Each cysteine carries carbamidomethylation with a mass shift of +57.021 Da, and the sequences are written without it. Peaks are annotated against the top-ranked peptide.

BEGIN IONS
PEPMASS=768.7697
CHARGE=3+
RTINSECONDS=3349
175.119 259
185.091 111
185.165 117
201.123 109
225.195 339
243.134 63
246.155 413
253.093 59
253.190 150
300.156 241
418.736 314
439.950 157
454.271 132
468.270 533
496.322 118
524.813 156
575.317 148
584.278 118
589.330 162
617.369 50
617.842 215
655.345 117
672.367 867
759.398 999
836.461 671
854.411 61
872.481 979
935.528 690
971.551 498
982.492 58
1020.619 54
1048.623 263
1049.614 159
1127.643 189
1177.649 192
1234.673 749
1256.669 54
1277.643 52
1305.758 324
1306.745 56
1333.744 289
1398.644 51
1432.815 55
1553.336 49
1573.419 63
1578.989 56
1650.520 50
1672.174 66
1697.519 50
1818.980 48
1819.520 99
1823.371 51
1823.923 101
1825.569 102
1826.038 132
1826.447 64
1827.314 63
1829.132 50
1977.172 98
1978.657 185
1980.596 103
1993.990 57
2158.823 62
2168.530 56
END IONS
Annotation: y1 (175.12), y2 (246.16), y5 (575.32), y6 (672.37), y7 (759.40), y8 (872.48), y9 (971.55), y11 (1127.64), y12 (1256.67), b2 (253.19), b4 (496.32), b7 (836.46), b7(2+) (418.74), b8 (935.53), b8(2+) (468.27), b9 (1048.62), b9(2+) (524.81), b10 (1177.65), b10(2+) (589.33), b11 (1234.67), b11(2+) (617.84), b12 (1333.74), b13 (1432.82), y6-NH3 (655.35), a2 (225.20), a9 (1020.62), a12 (1305.76), int. SP (185.09), int. LS (201.12), int. LE (243.13), int. LEG (300.16)
Best match: [Delta:H(2)C(2)]-LLSRPQDVLEGVVLSPSLEAR
ID confidence: fair
Precursor neutral mass: 2303.287 Da

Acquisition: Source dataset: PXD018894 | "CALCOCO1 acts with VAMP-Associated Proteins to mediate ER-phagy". The sample material stems from Homo sapiens. Sample conditions: strain: Flp-In T-REx HEK293; material: cell lysate; genotype: stable expression of EGFP-CALCOCO1; treatment: bait: EGFP-CALCOCO1; extract: GFP immunoprecipitate. Proteolytic enzyme: trypsin. For these measurements the instrument was Q Exactive and fragmentation was done by HCD.